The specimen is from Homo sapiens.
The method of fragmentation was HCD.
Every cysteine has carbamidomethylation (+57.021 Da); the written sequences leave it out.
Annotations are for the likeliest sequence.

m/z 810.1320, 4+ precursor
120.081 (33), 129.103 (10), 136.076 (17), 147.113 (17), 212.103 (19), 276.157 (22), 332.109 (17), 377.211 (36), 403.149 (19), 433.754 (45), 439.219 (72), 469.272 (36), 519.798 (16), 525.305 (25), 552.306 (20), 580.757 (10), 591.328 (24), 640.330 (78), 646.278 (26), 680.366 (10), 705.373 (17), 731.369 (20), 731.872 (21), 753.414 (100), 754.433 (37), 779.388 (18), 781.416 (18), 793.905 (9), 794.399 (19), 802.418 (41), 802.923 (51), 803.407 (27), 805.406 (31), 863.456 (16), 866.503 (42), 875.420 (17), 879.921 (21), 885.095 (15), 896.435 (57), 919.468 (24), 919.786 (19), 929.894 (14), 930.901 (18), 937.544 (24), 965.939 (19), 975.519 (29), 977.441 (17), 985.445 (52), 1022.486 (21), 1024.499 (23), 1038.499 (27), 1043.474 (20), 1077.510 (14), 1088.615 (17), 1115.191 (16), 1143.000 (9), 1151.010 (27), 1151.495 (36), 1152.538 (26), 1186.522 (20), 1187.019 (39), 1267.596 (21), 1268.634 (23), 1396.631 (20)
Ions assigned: imm. F (120.081), y1-H2O (129.103), imm. Y (136.076), y1 (147.113), PN internal (212.103), y2 (276.157), TDD internal (332.109), ATDD internal (403.149), y3 (439.219), b6 (525.305), y4 (552.306), b7 (640.330), y5 (680.366), b8 (753.414), y6 (781.416), b9 (866.503), y7 (896.435), b10 (937.544), y16++ (985.445), y8 (1024.499), y19++ (1151.010), y9 (1152.538), y20++ (1186.522), y20++ iso1 (1187.019), y10 (1267.596), b13 (1268.634), y11 (1396.631)
Assignment: PLGSAVDILATDDPNFSQEDQQDTQIYEK
P(correct): 99%
Modified residues: none
Molecular formula: C139H213N35O54
Theoretical neutral mass: 3236.4997 Da
Matched intensity: 50%
Cleavages seen: 17 of 28
Protein: DNA replication licensing factor MCM3 (MCM3, P25205)
Location: 519-547
Taxon: Homo sapiens
Neutral mass: 3236.499 Da
Stretches of unproven order: P1-V6, T11-D13, P14-Q18